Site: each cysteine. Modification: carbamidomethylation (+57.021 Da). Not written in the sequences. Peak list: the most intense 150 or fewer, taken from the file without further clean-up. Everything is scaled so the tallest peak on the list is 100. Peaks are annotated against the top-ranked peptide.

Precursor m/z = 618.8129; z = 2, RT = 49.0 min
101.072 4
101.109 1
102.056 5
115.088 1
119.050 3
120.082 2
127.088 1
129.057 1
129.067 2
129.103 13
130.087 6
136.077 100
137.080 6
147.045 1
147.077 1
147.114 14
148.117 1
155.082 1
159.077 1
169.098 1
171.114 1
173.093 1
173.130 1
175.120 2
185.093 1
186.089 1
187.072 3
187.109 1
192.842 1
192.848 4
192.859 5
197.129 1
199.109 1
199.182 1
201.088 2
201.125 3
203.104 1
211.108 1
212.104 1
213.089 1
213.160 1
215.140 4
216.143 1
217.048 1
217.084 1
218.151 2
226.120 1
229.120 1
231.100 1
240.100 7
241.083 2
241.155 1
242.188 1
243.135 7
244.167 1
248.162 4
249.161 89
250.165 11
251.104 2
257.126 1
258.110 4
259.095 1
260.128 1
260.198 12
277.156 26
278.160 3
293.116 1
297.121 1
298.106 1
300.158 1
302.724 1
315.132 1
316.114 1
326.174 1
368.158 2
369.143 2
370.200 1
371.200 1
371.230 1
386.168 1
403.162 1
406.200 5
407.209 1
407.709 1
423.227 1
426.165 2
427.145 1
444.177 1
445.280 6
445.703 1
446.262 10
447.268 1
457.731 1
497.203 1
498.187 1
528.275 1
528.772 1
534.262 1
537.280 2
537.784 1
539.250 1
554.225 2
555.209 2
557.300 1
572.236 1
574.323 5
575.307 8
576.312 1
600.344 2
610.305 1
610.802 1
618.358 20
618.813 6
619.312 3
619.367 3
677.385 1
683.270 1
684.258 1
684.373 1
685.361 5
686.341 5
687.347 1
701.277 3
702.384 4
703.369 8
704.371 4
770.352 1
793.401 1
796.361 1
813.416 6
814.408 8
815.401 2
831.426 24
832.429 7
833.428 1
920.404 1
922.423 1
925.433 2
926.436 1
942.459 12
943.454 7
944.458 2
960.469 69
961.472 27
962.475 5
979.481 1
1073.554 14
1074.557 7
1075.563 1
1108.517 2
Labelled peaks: 101.072 (immonium Q); 101.109 (immonium K); 102.056 (immonium E); 129.103 (y1-H2O+); 130.087 (y1-NH3+); 136.077 (immonium Y); 137.080 (immonium Y 13C); 147.114 (y1+); 148.117 (y1+ 13C); 159.077 (internal EG-CO); 187.072 (internal EG); 215.140 (internal LE-CO); 216.143 (internal LE-CO 13C); 240.100 (internal EQ-H2O); 242.188 (y2-H2O+); 243.135 (internal LE); 249.161 (a2+); 250.165 (a2+ 13C); 257.126 (internal QQ); 258.110 (internal EQ); 260.198 (y2+); 277.156 (b2+); 278.160 (b2+ 13C); 297.121 (internal QEG-H2O); 298.106 (internal EGQ(+0.98)-H2O); 300.158 (internal GQ(+0.98)L); 315.132 (internal QEG); 316.114 (internal EGQ(+0.98)); 368.158 (internal EQQ-H2O); 371.230 (y3-H2O+); 386.168 (internal EQQ); 406.200 (b3+); 407.209 (y7-H2O++); 407.709 (y7-H2O++ 13C); 444.177 (internal QEGQ(+0.98)); 446.262 (y4+); 447.268 (y4+ 13C); 528.275 (y9-H2O++); 528.772 (y9-H2O++ 13C); 534.262 (b4+); 537.280 (y9++); 537.784 (y9++ 13C); 557.300 (y5-H2O+); 575.307 (y5+); 576.312 (y5+ 13C); 610.305 (prec-NH3++); 610.802 (prec-NH3++ 13C); 618.813 (prec++); 619.312 (prec++ 13C); 685.361 (y6-H2O+); 686.341 (y6-NH3+); 687.347 (y6-NH3+ 13C); 703.369 (y6+); 704.371 (y6+ 13C); 813.416 (y7-H2O+); 831.426 (y7+); 832.429 (y7+ 13C); 833.428 (y7+ 13C2); 942.459 (y8-H2O+); 960.469 (y8+); 961.472 (y8+ 13C); 962.475 (y8+ 13C2); 1073.554 (y9+); 1074.557 (y9+ 13C); 1075.563 (y9+ 13C2)
Candidates, best first:
1. YLEQQEGQ(+0.98)LK, 90%
2. YLEQQ(+0.98)EGQLK, 5%
Mods: deamidation on Q8
Formula: C54H85N13O20
Theoretical neutral mass: 1235.6034 Da
Precursor mass error: +6.4 ppm
Explained intensity: 79%
Source protein: Involucrin (IVL, P07476)
Protein positions: 285-294
Protein's organism: Homo sapiens
Residues whose order the peaks leave open: G7-Q8

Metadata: Sample: Homo sapiens. Experimental condition: material: saliva; clinical group: healthy; fraction: 7. The protein sample was treated with trypsin for digestion. Ion dissociation was performed by HCD.